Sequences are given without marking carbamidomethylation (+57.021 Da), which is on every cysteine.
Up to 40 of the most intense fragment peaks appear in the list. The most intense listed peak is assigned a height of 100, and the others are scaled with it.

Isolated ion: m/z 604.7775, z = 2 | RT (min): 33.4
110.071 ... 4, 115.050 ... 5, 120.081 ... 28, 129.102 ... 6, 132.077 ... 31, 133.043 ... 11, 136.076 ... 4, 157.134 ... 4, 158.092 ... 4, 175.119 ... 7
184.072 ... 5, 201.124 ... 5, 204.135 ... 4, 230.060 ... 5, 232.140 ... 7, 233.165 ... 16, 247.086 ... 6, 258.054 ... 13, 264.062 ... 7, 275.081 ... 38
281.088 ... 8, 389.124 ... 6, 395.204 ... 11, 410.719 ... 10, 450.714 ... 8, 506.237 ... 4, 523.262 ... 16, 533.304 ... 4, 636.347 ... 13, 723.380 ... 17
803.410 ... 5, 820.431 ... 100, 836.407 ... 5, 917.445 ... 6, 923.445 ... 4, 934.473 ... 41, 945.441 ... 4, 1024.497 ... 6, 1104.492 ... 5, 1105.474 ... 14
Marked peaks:
y1: 175.12
y2: 232.14
y3: 395.20
y4: 523.26
y5: 636.35
y6: 723.38
y7: 820.43
y7^2+: 410.72
y8: 934.47
b2: 275.08
b3: 389.12
y1-NH3: 158.09
y4-NH3: 506.24
y7-NH3: 803.41
y8-NH3: 917.45
b2-NH3: 258.05
a2: 247.09
int SI: 201.12
C(cam) immonium: 133.04
Y immonium: 136.08
Plausible peptides:
1) NCNPSIQYGR | very strong, 99%
Mods: only the fixed ones | Share of listed intensity explained: 65% | Bond coverage: 8 of 9 | Protein: Probable proteinase inhibitor (LOC101255652, Q7M222) | Species: Solanum lycopersicum | Precursor neutral mass: 1207.540 Da

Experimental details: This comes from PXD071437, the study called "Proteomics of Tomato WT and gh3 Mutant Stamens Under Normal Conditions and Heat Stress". The origin of the sample is Solanum lycopersicum. Recorded for this sample: strain: Micro-Tom; material: stamens from 10 mm floral buds. The proteins underwent trypsin digestion. Recorded on Q Exactive.